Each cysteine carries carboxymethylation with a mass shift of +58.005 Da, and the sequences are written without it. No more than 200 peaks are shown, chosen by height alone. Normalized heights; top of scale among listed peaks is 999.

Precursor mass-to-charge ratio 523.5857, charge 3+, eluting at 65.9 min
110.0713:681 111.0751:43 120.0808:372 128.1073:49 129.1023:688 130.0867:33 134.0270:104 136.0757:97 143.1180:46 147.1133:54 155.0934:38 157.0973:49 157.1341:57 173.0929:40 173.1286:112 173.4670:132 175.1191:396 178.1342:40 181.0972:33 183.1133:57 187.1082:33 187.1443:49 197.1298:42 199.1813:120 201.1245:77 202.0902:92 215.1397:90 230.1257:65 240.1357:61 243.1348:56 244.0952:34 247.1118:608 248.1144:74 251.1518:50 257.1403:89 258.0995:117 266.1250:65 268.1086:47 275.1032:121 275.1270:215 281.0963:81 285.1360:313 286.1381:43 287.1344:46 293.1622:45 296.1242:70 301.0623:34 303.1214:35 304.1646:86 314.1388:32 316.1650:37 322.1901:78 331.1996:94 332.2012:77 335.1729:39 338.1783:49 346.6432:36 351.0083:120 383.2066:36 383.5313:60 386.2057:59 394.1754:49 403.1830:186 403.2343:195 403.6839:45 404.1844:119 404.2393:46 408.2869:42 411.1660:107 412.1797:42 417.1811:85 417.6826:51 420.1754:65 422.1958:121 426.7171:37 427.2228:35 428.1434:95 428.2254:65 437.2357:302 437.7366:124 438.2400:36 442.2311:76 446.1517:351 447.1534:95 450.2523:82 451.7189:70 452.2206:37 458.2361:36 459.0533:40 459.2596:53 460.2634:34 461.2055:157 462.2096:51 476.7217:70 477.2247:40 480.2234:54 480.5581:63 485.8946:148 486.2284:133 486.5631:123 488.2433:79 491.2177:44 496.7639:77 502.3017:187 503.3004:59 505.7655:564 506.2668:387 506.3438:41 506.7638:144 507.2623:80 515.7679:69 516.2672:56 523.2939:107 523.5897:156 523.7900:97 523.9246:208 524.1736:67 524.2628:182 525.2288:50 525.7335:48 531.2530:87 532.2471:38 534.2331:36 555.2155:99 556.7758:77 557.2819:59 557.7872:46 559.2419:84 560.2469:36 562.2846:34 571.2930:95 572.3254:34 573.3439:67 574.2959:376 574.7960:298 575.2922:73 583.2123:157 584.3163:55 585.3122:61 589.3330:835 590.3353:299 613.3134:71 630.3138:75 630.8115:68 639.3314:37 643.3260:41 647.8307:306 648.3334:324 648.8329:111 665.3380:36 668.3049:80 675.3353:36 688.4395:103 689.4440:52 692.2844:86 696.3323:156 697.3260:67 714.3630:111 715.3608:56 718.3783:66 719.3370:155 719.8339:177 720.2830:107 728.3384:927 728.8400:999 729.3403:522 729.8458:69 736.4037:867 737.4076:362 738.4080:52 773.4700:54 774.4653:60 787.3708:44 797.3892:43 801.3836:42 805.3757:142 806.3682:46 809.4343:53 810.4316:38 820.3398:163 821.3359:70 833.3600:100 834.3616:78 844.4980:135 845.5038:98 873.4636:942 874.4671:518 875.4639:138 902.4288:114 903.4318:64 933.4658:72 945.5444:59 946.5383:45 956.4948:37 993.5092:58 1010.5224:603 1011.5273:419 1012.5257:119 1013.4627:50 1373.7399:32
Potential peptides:
* ICFHHHFSVVER, high, 99%
Mods: only the fixed ones; Formula: C71H101N21O18S; Mass error: -0.1 ppm; Protein match: AP-3 complex subunit delta-1 (AP3D1, O14617); Observed mass: 1567.735 Da
Fragment ions:
immonium H	110.0713
immonium H iso1	111.0751
immonium F	120.0808
y1	175.1191
internal SV	187.1082
a2	247.1118
a2 iso1	248.1144
internal FH-CO	257.1403
internal HH	275.1270
internal FH	285.1360
internal FH iso1	286.1381
y2-NH3	287.1344
y2	304.1646
y3-NH3	386.2057
y3	403.2343
y3 iso1	404.2393
b6²⁺	417.1811
b6²⁺ iso1	417.6826
internal FHH	422.1958
y7-H2O²⁺	428.2254
y7²⁺	437.2357
y7²⁺ iso1	437.7366
y7²⁺ iso2	438.2400
internal CFH	446.1517
internal CFH iso1	447.1534
y11³⁺	485.8946
y11³⁺ iso1	486.2284
y11³⁺ iso2	486.5631
y8-H2O²⁺	496.7639
y4	502.3017
y4 iso1	503.3004
y8²⁺	505.7655
y8²⁺ iso1	506.2668
y8²⁺ iso2	506.7638
y8²⁺ iso3	507.2623
precursor³⁺	523.5897
precursor³⁺ iso1	523.9246
precursor³⁺ iso2	524.2628
b8-H2O²⁺	525.2288
b8-H2O²⁺ iso1	525.7335
b8²⁺	534.2331
b4	559.2419
b4 iso1	560.2469
y9²⁺	574.2959
y9²⁺ iso1	574.7960
y9²⁺ iso2	575.2922
internal CFHH	583.2123
y5	589.3330
y5 iso1	590.3353
y10²⁺	647.8307
y10²⁺ iso1	648.3334
y10²⁺ iso2	648.8329
y11-H2O²⁺	719.3370
y11-H2O²⁺ iso1	719.8339
y11²⁺	728.3384
y11²⁺ iso1	728.8400
y11²⁺ iso2	729.3403
y11²⁺ iso3	729.8458
y6	736.4037
y6 iso1	737.4076
y6 iso2	738.4080
b6	833.3600
b6 iso1	834.3616
y7	873.4636
y7 iso1	874.4671
y7 iso2	875.4639
y8	1010.5224
y8 iso1	1011.5273
y8 iso2	1012.5257

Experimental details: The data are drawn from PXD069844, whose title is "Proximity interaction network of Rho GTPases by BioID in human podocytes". Sample origin: Homo sapiens. The sample: material: immortalized podocytes, streptavidin pulldown; treatment: BioID bait Cdc42; genotype: wild type. Digestion enzyme: trypsin. MS instrument: Orbitrap Fusion.